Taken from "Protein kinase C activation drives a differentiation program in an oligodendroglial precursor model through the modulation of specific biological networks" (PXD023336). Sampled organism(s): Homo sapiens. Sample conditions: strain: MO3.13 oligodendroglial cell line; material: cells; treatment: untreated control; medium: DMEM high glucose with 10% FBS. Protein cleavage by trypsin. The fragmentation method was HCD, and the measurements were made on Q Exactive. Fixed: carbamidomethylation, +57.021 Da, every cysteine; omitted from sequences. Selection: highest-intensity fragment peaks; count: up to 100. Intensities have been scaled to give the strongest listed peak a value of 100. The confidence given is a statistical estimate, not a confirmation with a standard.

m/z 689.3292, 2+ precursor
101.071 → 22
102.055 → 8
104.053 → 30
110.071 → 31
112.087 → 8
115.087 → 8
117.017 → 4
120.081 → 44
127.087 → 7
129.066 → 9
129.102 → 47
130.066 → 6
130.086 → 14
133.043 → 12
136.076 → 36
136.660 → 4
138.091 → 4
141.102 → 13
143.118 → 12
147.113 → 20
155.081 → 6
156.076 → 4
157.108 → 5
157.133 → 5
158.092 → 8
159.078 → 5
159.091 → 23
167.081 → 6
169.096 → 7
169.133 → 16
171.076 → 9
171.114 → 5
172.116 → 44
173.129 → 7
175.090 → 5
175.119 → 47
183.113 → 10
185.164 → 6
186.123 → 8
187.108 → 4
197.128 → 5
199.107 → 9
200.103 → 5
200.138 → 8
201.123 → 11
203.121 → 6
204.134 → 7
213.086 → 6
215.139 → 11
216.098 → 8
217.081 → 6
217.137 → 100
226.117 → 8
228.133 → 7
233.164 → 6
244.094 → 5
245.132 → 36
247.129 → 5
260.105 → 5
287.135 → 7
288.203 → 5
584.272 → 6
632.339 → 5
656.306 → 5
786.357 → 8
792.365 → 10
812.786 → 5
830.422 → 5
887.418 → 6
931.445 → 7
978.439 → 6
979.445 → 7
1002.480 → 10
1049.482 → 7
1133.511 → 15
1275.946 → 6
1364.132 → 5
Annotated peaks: 175.119 y1+ +R, 288.203 y2+ +L, 632.339 y5+ +ETN, 792.365 y6+ +C, 978.439 y7+ +W, 1049.482 y8+ +A, 201.123 b2+ +IS, 157.108 y1-H2O+, 158.092 y1-NH3+, 183.113 b2-H2O+, 173.129 a2+, 101.071 immonium Q, 102.055 immonium E, 112.087 immonium R-NH3, 133.043 immonium C(cam), 159.091 immonium W, 979.445 y7+ 13C
Rank 1: ISQAWCETNLR
Est. probability: 0.90
Other candidates: nothing close
Mass error: -5.0 ppm
Explained intensity: 21%
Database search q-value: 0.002
Organism: Homo sapiens